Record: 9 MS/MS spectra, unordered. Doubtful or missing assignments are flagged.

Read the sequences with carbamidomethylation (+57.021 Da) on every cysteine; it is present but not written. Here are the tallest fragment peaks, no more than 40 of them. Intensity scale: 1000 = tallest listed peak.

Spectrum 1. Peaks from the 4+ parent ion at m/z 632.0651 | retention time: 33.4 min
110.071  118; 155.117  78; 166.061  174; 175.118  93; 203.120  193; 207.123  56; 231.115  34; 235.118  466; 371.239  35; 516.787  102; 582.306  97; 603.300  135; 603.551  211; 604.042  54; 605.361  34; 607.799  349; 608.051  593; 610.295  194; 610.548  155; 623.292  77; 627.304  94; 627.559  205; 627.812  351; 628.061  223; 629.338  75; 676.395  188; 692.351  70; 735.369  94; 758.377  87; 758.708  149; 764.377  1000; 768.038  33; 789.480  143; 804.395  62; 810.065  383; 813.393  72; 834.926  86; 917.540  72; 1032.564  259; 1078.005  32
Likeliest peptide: PHSEYSRPNRVPFNSQGSNPVR (90%)
Mods: none | Backbone bonds with an ion: 8 of 21 | From protein: WD repeat-containing protein 20 (WDR20, Q8TBZ3) | Residues: 28-49 | Precursor neutral mass: 2524.231 Da
Labelled peaks:
- imm(H), 110.071
- y1, 175.118
- a2, 207.123
- b2, 235.118
- y3, 371.239
- y21++++, 607.799
- y21++++ 13C, 608.051
- p-H2O++++, 627.559
- p-NH3++++, 627.812
- p-NH3++++ 13C, 628.061
- y6, 629.338
- y18+++, 692.351
- y19+++, 735.369
- y20+++, 764.377
- y21+++, 810.065
- y15++, 834.926
- b19++, 1078.005

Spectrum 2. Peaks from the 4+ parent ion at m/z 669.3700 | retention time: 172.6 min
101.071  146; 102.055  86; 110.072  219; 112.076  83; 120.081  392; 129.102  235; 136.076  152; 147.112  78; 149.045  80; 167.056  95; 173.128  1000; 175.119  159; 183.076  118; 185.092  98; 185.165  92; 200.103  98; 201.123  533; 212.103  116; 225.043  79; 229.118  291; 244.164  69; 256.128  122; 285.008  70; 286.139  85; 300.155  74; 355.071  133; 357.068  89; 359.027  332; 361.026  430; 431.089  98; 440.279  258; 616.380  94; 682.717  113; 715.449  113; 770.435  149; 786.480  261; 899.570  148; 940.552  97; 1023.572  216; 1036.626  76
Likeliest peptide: SLVEAQPNVDKLVEDHLAVQSLIR as its M+1 isotope (90%)
Mods: none | Backbone bonds with an ion: 8 of 23 | From protein: 2-oxoglutarate dehydrogenase complex component E1 (OGDH, Q02218) | Residues: 112-135 | Precursor neutral mass: 2673.451 Da (M+1 peak)
Labelled peaks:
- imm(Q), 101.071
- imm(E), 102.055
- imm(H), 110.072
- a2, 173.128
- y1, 175.119
- int AQ, 200.103
- b2, 201.123
- int PN, 212.103
- int VE, 229.118
- int VEA, 300.155
- y5, 616.380
- y18+++, 682.717
- y6, 715.449
- y7, 786.480
- y8, 899.570
- y18++, 1023.572
- y9, 1036.626

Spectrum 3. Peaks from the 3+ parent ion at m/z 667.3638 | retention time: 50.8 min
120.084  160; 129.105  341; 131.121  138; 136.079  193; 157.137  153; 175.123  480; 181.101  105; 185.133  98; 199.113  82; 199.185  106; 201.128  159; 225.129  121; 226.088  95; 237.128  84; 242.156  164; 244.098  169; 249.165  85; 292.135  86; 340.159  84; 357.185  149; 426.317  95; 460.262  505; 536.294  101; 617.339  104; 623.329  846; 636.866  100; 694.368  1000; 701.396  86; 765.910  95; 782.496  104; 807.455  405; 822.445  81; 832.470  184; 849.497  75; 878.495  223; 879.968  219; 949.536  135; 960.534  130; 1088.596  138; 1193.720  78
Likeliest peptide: [Carbamyl]-LRIINEPTAAAIAYGLDR (60%); or NQDRKLWGQSIQLASQK (5%)
More than one peptide fits the precursor and some of the fragments.
Precursor neutral mass: 1999.070 Da
Labelled peaks (best match): nothing assigned

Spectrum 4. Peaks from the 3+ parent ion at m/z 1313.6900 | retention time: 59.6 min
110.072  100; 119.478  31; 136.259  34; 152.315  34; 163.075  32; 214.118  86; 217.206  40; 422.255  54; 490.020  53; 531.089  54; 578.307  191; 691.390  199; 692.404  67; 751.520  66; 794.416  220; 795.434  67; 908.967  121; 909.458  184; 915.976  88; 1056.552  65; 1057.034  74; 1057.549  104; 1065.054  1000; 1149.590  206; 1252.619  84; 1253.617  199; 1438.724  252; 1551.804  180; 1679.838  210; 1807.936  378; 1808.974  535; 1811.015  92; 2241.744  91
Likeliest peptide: MFFGGGGRM[Oxidation]ARERRGKNVVHQLSVTLEDLYNGVTK (40%); or M[Oxidation]FFGGGGRMARERRGKNVVHQLSVTLEDLYNGVTK (20%)
These differ only in where the modification sits.
Precursor neutral mass: 3938.048 Da
Labelled peaks (best match):
- imm(H), 110.072
- y16++, 908.967
- y8, 909.458
- y19-NH3++, 1056.552
- y19++, 1065.054
- y11, 1252.619
- y13, 1438.724
- y14, 1551.804

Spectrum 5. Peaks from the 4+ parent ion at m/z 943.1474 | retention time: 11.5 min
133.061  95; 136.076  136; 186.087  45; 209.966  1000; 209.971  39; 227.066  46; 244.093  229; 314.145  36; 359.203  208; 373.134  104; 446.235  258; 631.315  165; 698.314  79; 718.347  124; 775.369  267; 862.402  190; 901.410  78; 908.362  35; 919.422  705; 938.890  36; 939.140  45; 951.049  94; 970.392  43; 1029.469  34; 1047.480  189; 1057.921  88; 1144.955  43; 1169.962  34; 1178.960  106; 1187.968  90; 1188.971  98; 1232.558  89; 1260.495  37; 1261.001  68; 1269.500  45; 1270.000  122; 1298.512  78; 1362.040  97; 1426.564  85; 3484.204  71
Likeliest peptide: DQEGSSTGQSSSHGQHGSGSSQSSSYGQQGSGSGQSPSR (90%)
Mods: none | Backbone bonds with an ion: 12 of 38 | From protein: Hornerin (HRNR, Q86YZ3) | Precursor neutral mass: 3768.560 Da
Labelled peaks:
- imm(Y), 136.076
- int GQ, 186.087
- b2-NH3, 227.066
- b2, 244.093
- int GQQ, 314.145
- y3, 359.203
- b3, 373.134
- y4, 446.235
- y6, 631.315
- y14++, 698.314
- y7, 718.347
- y8, 775.369
- y9, 862.402
- y10-H2O, 901.410
- b28+++, 908.362
- y10, 919.422
- p-NH3++++, 938.890
- p-NH3++++ 13C, 939.140
- b29+++, 951.049
- y11-H2O, 1029.469
- y11, 1047.480
- b25-H2O++, 1178.960
- b25++, 1187.968
- y13, 1232.558
- b26-H2O++, 1260.495
- b26-H2O++ 13C, 1261.001
- b26++, 1269.500
- b26++ 13C, 1270.000
- b28++, 1362.040

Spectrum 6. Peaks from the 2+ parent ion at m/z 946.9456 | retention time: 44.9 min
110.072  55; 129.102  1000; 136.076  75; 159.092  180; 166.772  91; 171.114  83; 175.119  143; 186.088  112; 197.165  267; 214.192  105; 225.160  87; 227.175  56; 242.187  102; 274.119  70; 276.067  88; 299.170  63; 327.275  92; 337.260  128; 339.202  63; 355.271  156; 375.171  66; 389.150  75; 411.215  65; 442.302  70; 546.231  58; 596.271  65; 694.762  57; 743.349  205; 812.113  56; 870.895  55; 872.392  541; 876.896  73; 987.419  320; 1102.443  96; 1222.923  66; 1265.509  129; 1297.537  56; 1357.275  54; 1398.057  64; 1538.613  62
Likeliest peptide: KLISWYDN[Deamidated]EFGYSNR (99%)
Mods: deamidation on N8 | Backbone bonds with an ion: 9 of 14 | From protein: Glyceraldehyde-3-phosphate dehydrogenase (GAPDH, P04406) | Residues: 309-323 | Precursor neutral mass: 1891.877 Da
Labelled peaks:
- imm(Y), 136.076
- imm(W), 159.092
- y1, 175.119
- a2, 214.192
- b2-NH3, 225.160
- int LI, 227.175
- b2, 242.187
- int SW, 274.119
- a3, 327.275
- b3-H2O, 337.260
- b3, 355.271
- b4, 442.302
- y6, 743.349
- y7, 872.392
- y8, 987.419
- y9, 1102.443
- y10, 1265.509
- y12, 1538.613

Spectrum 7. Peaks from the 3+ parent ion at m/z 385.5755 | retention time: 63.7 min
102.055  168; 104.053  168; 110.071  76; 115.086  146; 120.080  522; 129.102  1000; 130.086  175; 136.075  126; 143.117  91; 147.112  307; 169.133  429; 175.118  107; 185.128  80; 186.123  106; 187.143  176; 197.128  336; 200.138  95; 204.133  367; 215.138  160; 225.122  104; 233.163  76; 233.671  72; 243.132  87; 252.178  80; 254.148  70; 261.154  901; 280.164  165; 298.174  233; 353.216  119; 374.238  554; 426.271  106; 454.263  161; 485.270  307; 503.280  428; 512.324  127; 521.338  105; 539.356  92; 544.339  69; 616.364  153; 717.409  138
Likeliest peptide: IKPVTLELGGK (99%)
Mods: none | Backbone bonds with an ion: 7 of 10 | From protein: 4-trimethylaminobutyraldehyde dehydrogenase (ALDH9A1, P49189) | Residues: 248-258 | Precursor neutral mass: 1153.705 Da
Labelled peaks:
- imm(E), 102.055
- y1-H2O, 129.102
- y1-NH3, 130.086
- y1, 147.112
- int PV-CO, 169.133
- y2-H2O, 186.123
- int TL-CO, 187.143
- int PV, 197.128
- y2, 204.133
- int TL, 215.138
- int LE-H2O, 225.122
- int LE, 243.132
- y3, 261.154
- int PVT-H2O, 280.164
- int PVT, 298.174
- y4, 374.238
- int KPVT, 426.271
- y5-H2O, 485.270
- y5, 503.280
- b5-H2O, 521.338
- b5, 539.356
- y6, 616.364
- y7, 717.409

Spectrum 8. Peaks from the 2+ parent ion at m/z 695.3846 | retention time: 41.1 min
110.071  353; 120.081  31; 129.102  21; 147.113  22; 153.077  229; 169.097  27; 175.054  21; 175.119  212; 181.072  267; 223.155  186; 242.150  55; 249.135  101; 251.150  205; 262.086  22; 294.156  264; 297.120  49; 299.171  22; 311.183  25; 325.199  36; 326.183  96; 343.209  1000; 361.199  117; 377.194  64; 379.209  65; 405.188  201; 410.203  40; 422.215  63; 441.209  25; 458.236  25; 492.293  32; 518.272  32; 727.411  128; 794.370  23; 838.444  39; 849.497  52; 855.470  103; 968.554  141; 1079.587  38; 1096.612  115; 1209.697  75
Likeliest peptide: [Carbamyl]-HLQLQGLVDPAR (99%)
Mods: carbamylation on the N-terminus | Backbone bonds with an ion: 8 of 11 | From protein: Valine--tRNA ligase (VARS1, P26640) | Residues: 1188-1199 | Precursor neutral mass: 1388.755 Da
Labelled peaks:
- imm(H), 110.071
- a1, 153.077
- int PA, 169.097
- y1, 175.119
- b1, 181.072
- int LQ, 242.150
- b2, 294.156
- int LQG, 299.171
- y3-H2O, 325.199
- y3-NH3, 326.183
- y3, 343.209
- b3-NH3, 405.188
- b3, 422.215
- y4-NH3, 441.209
- y4, 458.236
- b4-NH3, 518.272
- y7, 727.411
- y8-NH3, 838.444
- y8, 855.470
- y9, 968.554
- y10-NH3, 1079.587
- y10, 1096.612
- y11, 1209.697

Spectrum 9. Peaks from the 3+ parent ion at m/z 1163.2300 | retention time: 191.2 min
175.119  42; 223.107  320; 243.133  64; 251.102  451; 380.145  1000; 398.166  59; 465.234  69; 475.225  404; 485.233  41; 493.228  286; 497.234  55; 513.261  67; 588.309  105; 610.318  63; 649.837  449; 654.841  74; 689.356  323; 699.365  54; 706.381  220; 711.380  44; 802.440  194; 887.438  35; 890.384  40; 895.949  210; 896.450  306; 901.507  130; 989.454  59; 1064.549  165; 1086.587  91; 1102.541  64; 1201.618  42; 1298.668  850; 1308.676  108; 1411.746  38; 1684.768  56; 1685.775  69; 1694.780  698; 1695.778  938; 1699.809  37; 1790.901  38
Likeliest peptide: FEQEMATAASSSSLEKSYELPDGQVITIGNER (90%)
Mods: none | Backbone bonds with an ion: 11 of 31 | Precursor neutral mass: 3486.668 Da
Labelled peaks:
- y1, 175.119
- int SYE, 380.145
- int PDGQ, 398.166
- y4, 475.225
- int SYEL, 493.228
- int PDGQV, 497.234
- y5, 588.309
- int PDGQVI, 610.318
- y12++, 649.837
- y6, 689.356
- y13++, 706.381
- y7, 802.440
- y16-NH3++, 887.438
- y16++, 895.949
- y16++ 13C, 896.450
- y8, 901.507
- y10, 1086.587
- y11, 1201.618
- y12, 1298.668
- y13, 1411.746
- y16, 1790.901

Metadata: Sample origin: Homo sapiens. Fragmentation was done with HCD.